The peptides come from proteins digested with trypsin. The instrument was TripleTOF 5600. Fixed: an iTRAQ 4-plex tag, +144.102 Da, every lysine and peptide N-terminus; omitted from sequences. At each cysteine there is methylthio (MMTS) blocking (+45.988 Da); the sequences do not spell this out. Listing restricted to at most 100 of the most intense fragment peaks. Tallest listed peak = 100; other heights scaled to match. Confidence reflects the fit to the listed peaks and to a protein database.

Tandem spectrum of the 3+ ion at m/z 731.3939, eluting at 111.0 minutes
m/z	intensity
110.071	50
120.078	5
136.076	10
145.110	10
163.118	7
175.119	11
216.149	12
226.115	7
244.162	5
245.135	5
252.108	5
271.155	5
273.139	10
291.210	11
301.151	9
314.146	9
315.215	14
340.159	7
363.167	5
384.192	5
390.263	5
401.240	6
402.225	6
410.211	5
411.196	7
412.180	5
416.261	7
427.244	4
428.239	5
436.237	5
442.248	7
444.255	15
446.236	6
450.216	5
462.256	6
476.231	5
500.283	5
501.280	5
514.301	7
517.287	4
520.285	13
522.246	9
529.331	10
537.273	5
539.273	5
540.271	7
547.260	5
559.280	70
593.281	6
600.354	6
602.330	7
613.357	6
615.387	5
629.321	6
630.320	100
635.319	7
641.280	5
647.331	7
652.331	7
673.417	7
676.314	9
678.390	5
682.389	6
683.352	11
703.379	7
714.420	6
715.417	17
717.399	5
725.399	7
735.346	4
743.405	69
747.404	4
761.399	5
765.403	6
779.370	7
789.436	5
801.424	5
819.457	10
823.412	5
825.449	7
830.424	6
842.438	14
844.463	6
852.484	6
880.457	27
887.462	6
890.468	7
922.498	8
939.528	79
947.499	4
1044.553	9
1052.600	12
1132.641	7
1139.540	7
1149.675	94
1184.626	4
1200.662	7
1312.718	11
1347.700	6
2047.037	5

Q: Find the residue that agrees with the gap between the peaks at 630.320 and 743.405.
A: A gap of 113.085 fits leucine or isoleucine (L/I), residue mass 113.084.

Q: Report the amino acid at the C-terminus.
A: Arginine, i.e. R.

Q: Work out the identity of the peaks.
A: 175.119 [y1 +R], 714.420 [y6], 939.528 [y8 +PQ], 1149.675 [y10 +PI], 1312.718 [y11 +Y], 725.399 [y12 2+ +H], 216.149 [b1 +A], 315.215 [b2 +V], 444.255 [b3 +E], 559.280 [b4 +D], 630.320 [b5 +A], 743.405 [b6 +L], 880.457 [b7 +H], 825.449 [y7-NH3], 922.498 [y8-NH3], 1132.641 [y10-NH3], 823.412 [b14-H2O 2+], 887.462 [b15-H2O 2+], 416.261 [a3], 314.146 [QNA internal], 340.159 [PQN internal], 411.196 [PQNA internal], 110.071 [imm(H)], 136.076 [imm(Y)], 145.110 [cleaved tag]

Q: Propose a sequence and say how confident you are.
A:
1. AVEDALHYPIPQNAQLIR (confident, 99%)

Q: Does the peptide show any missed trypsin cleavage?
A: No missed sites.